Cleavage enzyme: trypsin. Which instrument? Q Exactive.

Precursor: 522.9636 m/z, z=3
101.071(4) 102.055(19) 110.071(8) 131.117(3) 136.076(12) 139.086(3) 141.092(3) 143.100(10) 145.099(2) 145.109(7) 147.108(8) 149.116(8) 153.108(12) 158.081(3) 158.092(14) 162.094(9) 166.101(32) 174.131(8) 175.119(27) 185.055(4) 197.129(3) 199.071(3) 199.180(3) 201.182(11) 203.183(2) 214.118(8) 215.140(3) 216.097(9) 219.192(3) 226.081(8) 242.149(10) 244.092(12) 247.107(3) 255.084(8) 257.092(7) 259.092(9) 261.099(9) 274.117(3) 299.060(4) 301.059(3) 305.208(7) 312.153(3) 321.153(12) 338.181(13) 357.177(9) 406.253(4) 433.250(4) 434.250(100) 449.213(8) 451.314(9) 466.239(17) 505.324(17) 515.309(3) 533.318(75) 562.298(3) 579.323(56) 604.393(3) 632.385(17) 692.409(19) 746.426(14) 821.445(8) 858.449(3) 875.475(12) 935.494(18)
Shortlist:
- [iTRAQ8plex]-EVVNEILQYR, firm
Modified residues: an iTRAQ 8-plex tag on the N-terminus | Formula: C63[13C]7H115N18[15N]O21 | Intensity explained: 71% | Backbone bonds with an ion: 9 of 9 | Protein: Periplakin (ppl, E9JLM5) | Organism: Ctenopharyngodon idella | Stretches of unproven order: none
Fragment ions: 175.119 (y1), 338.181 (y2), 466.239 (y3), 579.323 (y4), 692.409 (y5), 821.445 (y6), 935.494 (y7), 434.250 (b1), 533.318 (b2), 632.385 (b3), 746.426 (b4), 875.475 (b5), 158.092 (y1-NH3), 321.153 (y2-NH3), 449.213 (y3-NH3), 562.298 (y4-NH3), 515.309 (b2-H2O), 858.449 (b5-NH3), 406.253 (a1), 505.324 (a2), 604.393 (a3), 214.118 (internal VN), 216.097 (internal NE-CO), 226.081 (internal NE-H2O), 242.149 (internal LQ), 244.092 (internal NE), 357.177 (internal NEI), 101.071 (Imm-Q), 102.055 (Imm-E), 136.076 (Imm-Y)